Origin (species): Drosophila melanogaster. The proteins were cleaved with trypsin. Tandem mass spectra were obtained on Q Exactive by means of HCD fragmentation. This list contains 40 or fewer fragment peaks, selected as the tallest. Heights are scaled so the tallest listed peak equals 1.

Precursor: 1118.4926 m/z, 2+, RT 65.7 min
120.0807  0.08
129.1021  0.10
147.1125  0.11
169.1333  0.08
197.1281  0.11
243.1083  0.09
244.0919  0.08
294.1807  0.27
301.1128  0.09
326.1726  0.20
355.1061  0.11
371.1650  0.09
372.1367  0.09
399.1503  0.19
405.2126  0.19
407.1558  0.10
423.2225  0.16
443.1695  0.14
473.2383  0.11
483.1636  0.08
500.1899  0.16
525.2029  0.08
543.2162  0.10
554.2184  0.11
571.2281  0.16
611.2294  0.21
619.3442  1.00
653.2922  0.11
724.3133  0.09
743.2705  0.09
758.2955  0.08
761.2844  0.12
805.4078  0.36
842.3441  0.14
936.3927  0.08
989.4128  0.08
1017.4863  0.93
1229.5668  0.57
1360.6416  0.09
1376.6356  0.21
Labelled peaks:
147.11,y1+ +K
294.18,y2+ +F
423.22,y3+ +E
619.34,y5+ +PV
805.41,y7+ +GE
1017.49,y9+ +PD
1229.57,y11+ +PD
1376.64,y12+ +F
761.28,b10+
129.10,y1-H2O+
405.21,y3-H2O+
372.14,b5-H2O+
443.17,b6-H2O+
500.19,b7-H2O+
571.23,b8-H2O+
743.27,b10-H2O+
842.34,b11-H2O+
989.41,b12-H2O+
169.13,int PV-CO
197.13,int PV
243.11,int GGGA
244.09,int AGD
301.11,int GAGD
326.17,int EPV
399.15,int PDGE
473.24,int PVEF
611.23,int PDPDGE
120.08,imm F
Peptide candidates:
#1 SMGGGAGAGDVFPDPDGEPVEFK: 90%
Mods: none
Elemental formula: C97H142N24O35S
Precursor error: -3.7 ppm
Matched intensity: 84%
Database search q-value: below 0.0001
Source protein: DNA topoisomerase 2 (Top2, P15348)
Taxon: Drosophila melanogaster
Residues whose order the peaks leave open: S1-D10, P13-D14, P15-D16, G17-E18, P19-V20